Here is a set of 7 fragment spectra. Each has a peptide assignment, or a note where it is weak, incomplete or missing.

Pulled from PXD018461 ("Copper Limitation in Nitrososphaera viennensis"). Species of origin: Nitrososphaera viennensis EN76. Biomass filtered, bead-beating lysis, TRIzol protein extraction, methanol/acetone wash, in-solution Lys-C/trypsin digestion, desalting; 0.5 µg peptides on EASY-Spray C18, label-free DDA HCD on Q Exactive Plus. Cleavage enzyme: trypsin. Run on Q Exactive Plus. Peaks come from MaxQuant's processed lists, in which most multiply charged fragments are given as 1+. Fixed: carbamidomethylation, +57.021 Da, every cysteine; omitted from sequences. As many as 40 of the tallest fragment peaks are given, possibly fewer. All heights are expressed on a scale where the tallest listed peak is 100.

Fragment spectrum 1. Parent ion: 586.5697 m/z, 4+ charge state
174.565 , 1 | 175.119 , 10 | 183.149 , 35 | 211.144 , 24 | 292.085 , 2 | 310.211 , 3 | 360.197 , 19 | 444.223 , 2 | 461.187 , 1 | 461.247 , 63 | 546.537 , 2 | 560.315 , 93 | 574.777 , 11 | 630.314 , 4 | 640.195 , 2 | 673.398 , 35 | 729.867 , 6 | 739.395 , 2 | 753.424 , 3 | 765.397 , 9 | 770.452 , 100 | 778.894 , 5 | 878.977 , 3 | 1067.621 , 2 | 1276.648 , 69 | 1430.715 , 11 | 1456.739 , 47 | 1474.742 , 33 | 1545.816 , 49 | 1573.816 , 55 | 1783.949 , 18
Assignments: y7 = 770.452 | y5 = 560.315 | b10 = 1276.648 | y4 = 461.247 | b13 = 1573.816 | a13 = 1545.816 | b12-18 = 1456.739 | y6 = 673.398 | int. PL-28 = 183.149 | b12 = 1474.742 | int. PL = 211.144 | y3 = 360.197 | b15 = 1783.949 | y1 = 175.119 | b13-17^2 = 778.894 | b10-17^2 = 630.314 | int. VPL = 310.211 | y7-17 = 753.424 | y10 = 1067.621 | y4-17 = 444.223
Likeliest peptide: KPRPYAERYDPTVPLVTGQR
Reliability: fairly confident
Theoretical neutral mass: 2342.2495 Da
Explained intensity: 93%
Protein: A-type ATP synthase subunit A (atpA, A0A060HN08)
Protein positions: 198-217
Taxon: Nitrososphaera viennensis
Observed mass: 2342.250 Da
Residues the ladder does not order: K1-D10, P11-T12, G18-Q19

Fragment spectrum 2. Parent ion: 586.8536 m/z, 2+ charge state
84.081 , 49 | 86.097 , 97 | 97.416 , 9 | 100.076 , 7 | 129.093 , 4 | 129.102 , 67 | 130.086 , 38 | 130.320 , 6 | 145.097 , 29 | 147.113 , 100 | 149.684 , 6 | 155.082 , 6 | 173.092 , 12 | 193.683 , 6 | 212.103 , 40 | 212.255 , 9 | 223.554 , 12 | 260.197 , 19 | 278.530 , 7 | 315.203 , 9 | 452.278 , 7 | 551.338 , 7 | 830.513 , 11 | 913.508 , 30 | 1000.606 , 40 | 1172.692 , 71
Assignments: y1 = 147.113 | immonium L/I = 86.097 | p = 1172.692 | y1-18 = 129.102 | immonium K-17 = 84.081 | b3-18 = 212.103 | y9 = 1000.606 | y1-17 = 130.086 | b9 = 913.508 | a2 = 145.097 | y2 = 260.197 | b2 = 173.092 | y7 = 830.513 | y10^2 = 551.338 | b2-18 = 155.082
Likeliest peptide: ATGLSIRDVIK
Reliability: confident
Theoretical neutral mass: 1171.6925 Da
Explained intensity: 88%
Protein: Putative Metal dependent phosphohydrolase (NVIE_009170, A0A060HPK5)
Protein positions: 166-176
Taxon: Nitrososphaera viennensis
Observed mass: 1171.693 Da
Residues the ladder does not order: G3-L4, S5-V9

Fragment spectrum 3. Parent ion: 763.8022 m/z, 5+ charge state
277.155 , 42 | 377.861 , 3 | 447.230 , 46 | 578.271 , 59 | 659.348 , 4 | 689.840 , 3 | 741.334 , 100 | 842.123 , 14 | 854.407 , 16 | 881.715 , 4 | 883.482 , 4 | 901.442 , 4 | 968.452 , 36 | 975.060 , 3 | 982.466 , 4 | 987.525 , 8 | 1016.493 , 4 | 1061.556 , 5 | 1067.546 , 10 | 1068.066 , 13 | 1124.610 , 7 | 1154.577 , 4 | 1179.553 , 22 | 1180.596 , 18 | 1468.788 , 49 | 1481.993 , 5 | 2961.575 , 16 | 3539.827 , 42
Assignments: y6 = 741.334 | y5 = 578.271 | y4 = 447.230 | b32 = 3539.827 | b2 = 277.155 | y8 = 968.452 | b11 = 1179.553 | b32^3 = 1180.596 | b27 = 2961.575 | y7 = 854.407 | b19-17^2 = 1068.066 | y9 = 1067.546 | y10 = 1154.577
Likeliest peptide: LYSGTIKDGDEIYLIDAKRPGKVQSVNIYMGNTR
Reliability: fairly confident
Theoretical neutral mass: 3813.9724 Da
Explained intensity: 78%
Protein: Elongation factor 2 (fusA, A0A060HQK7)
Protein positions: 346-379
Taxon: Nitrososphaera viennensis
Observed mass: 3813.975 Da
Residues the ladder does not order: L1-Y2, S3-E11, I12-Q24, G31-N32, T33-R34

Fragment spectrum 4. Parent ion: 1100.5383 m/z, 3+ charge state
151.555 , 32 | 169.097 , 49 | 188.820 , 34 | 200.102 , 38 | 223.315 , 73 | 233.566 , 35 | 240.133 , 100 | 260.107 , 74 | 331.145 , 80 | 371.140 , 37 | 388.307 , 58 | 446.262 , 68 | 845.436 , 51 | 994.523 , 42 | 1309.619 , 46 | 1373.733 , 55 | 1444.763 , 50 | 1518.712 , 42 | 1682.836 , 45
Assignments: b4 = 331.145 | b3 = 260.107 | y8 = 845.436 | y12 = 1309.619 | b30-18^2 = 1518.712
Likeliest peptide: AMGAQPAFPVNASLNEIAAHYTAEPGDQTTVK
Reliability: tentative
Observed mass: 3298.593 Da

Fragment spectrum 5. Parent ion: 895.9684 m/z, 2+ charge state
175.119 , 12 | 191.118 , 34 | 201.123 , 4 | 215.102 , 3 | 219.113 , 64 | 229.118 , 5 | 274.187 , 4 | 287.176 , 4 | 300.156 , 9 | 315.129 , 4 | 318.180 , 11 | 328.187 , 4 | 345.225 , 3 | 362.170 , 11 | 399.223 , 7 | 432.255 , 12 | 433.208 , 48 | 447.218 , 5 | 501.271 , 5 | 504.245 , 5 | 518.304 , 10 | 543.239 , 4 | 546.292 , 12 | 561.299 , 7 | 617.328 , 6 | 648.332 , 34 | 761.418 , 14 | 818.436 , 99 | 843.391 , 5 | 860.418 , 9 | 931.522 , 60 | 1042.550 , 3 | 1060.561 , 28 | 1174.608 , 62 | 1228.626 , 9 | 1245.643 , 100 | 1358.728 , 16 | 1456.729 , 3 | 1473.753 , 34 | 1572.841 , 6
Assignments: y12 = 1245.643 | y8 = 818.436 | b2 = 219.113 | y11 = 1174.608 | y9 = 931.522 | b4 = 433.208 | a2 = 191.118 | y14 = 1473.753 | y6 = 648.332 | y10 = 1060.561 | y13 = 1358.728 | y7 = 761.418 | y1 = 175.119 | y4 = 432.255 | b5 = 546.292 | b3 = 318.180 | int. FVD = 362.170 | int. DIA = 300.156 | b8 = 860.418 | y12-17 = 1228.626 | y5 = 561.299 | int. VDIA = 399.223 | b6 = 617.328 | b8-17 = 843.391 | int. DI = 229.118 | int. VDI = 328.187 | int. ANE = 315.129 | int. LS = 201.123 | y2 = 274.187 | y3 = 345.225 | int. VD = 215.102 | y10-18 = 1042.550 | y14-17 = 1456.729
Likeliest peptide: AFVDIANEIGLSESAVR
Reliability: confident
Theoretical neutral mass: 1789.9210 Da
Explained intensity: 95%
Protein: Putative transcriptional regulator, AsnC family (NVIE_016470, A0A060HH57)
Protein positions: 35-51
Taxon: Nitrososphaera viennensis
Observed mass: 1789.922 Da
Residues the ladder does not order: A1-F2

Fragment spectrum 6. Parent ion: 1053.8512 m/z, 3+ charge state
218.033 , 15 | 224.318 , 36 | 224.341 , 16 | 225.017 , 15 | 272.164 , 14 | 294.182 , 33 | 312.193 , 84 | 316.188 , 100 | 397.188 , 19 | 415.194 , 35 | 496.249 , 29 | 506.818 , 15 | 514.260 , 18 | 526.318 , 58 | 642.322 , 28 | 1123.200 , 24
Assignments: y3 = 316.188 | int. TPL = 312.193 | y5 = 526.318 | b6 = 415.194 | int. TPL-18 = 294.182 | b7-18 = 496.249 | b8 = 642.322 | b6-18 = 397.188 | b7 = 514.260
Likeliest peptide: GAAGSAVQVMNVMFGYEETEGLKYTPLTPV
Reliability: tentative
Observed mass: 3158.532 Da

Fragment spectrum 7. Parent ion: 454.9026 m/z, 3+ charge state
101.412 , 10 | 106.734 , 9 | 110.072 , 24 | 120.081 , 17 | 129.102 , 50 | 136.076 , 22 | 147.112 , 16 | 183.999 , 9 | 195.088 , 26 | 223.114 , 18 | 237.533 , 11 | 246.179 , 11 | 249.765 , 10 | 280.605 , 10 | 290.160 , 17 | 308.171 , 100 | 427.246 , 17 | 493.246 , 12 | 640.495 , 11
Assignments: y1-18 = 129.102 | y1 = 147.112 | y2 = 246.179
Likeliest peptide: SKDDIDGLCIVK
Reliability: tentative
Observed mass: 1361.686 Da